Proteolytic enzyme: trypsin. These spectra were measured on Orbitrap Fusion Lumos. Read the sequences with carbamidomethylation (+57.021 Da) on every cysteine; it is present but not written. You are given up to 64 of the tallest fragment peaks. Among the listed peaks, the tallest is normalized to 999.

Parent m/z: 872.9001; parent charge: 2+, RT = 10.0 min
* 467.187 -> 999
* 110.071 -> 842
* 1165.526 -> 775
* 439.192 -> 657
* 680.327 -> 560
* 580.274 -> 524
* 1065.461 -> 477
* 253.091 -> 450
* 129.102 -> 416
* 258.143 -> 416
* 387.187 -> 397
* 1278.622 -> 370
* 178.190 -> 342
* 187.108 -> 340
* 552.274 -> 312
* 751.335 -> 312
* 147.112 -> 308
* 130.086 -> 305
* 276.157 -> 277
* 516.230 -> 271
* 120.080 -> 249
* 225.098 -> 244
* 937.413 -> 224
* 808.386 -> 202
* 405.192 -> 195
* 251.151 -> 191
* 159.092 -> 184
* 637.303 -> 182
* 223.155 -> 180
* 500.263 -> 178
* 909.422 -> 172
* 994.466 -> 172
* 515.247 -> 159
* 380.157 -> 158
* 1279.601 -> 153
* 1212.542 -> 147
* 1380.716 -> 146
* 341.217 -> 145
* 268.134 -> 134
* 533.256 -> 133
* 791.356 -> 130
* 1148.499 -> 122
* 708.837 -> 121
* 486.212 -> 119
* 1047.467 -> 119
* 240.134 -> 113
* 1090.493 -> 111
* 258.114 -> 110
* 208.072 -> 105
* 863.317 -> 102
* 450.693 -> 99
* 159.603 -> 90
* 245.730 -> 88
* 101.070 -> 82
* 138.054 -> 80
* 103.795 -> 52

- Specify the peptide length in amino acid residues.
  The peptide is 14 residues long.

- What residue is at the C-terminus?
  The residue is lysine (K).

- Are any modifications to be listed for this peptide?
  None.

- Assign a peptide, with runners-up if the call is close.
  DVDHLGNWQFQEEK
Confidence: high, 99%
Alternatives: nothing close

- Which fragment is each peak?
  467.187 = b4; 110.071 = immonium H; 1165.526 = y9; 439.192 = a4; 680.327 = y5; 580.274 = b5; 1065.461 = b9; 253.091 = int. DH; 129.102 = y1-H2O; 258.143 = y2-H2O; 387.187 = y3-H2O; 1278.622 = y10; 187.108 = a2; 552.274 = a5; 751.335 = b7; 147.112 = y1; 130.086 = y1-NH3; 276.157 = y2; 516.230 = y4-NH3; 120.080 = immonium F; 225.098 = int. DH-CO; 937.413 = b8; 808.386 = y6; 405.192 = y3; 251.151 = int. HL; 159.092 = immonium W; 637.303 = b6; 223.155 = int. HL-CO; 909.422 = a8; 994.466 = y7; 515.247 = y4-H2O; 1212.542 = b10; 533.256 = y4; 791.356 = y6-NH3; 1148.499 = y9-NH3; 486.212 = int. GNWQ; 1047.467 = b9-H2O; 1090.493 = y8-H2O; 101.070 = immonium Q

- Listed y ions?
  y1, y2, y3, y4, y5, y6, y7, y9 and y10.

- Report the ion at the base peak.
  At m/z 467.187: b4, corresponding to the first 4 residues (DVDH), charge 1+.

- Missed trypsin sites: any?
  No missed cleavages.

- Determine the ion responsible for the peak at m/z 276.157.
  m/z 276.157 is identified as y2, representing the last 2 residues (EK), charge 1+.